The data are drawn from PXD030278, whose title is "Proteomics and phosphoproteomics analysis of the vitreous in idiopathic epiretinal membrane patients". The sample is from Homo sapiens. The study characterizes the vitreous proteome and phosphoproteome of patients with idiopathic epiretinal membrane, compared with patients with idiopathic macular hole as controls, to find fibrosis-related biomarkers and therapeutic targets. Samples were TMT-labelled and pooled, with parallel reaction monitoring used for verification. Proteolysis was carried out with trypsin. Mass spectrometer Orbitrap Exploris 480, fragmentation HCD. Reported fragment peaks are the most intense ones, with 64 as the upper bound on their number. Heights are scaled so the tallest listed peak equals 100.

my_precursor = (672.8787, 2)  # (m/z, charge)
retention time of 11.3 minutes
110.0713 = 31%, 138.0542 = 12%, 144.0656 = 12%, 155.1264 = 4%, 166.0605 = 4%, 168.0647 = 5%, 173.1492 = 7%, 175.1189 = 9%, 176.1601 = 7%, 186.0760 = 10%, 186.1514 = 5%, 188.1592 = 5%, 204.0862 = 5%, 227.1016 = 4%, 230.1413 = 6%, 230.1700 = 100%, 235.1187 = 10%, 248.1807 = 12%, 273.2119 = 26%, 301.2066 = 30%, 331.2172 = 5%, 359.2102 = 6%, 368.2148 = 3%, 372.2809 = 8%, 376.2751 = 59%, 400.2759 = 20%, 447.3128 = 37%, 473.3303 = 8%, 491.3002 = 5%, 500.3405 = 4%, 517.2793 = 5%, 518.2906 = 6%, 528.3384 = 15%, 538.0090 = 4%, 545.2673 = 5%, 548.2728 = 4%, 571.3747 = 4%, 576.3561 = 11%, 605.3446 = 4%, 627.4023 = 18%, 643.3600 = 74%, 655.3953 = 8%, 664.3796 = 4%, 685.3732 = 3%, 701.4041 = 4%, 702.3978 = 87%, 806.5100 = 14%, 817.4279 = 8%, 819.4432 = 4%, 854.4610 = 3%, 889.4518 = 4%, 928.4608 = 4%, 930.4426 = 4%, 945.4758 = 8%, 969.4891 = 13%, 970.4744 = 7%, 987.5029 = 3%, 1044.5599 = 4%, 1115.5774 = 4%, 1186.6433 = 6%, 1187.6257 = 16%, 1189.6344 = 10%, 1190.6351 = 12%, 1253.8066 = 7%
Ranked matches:
* [+229.1629]-AVQDPNDK[+229.1629]	99%
Modified residues: a TMT 6/10/11-plex tag on the N-terminus and a TMT 6/10/11-plex tag on K8 | Elemental formula: C52[13C]8H99N13[15N]2O19 | Theoretical neutral mass: 1343.7451 Da | Intensity explained: 57% | Cleavages seen: 7 of 7 | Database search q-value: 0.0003 | Source protein: Complement C1s subcomponent (C1S, P09871) | Measured neutral mass: 1343.743 Da | Stretches of unproven order: none
Peak assignments:
- 230.1700: whole tag
- 273.2119: a1
- 301.2066: b1
- 372.2809: a2
- 376.2751: y1
- 400.2759: b2
- 491.3002: y2
- 500.3405: a3
- 528.3384: b3
- 605.3446: y3
- 643.3600: b4
- 664.3796: p-NH3^2
- 685.3732: y4-NH3
- 702.3978: y4
- 817.4279: y5
- 854.4610: b6
- 928.4608: y6-NH3
- 945.4758: y6
- 969.4891: b7
- 1044.5599: y7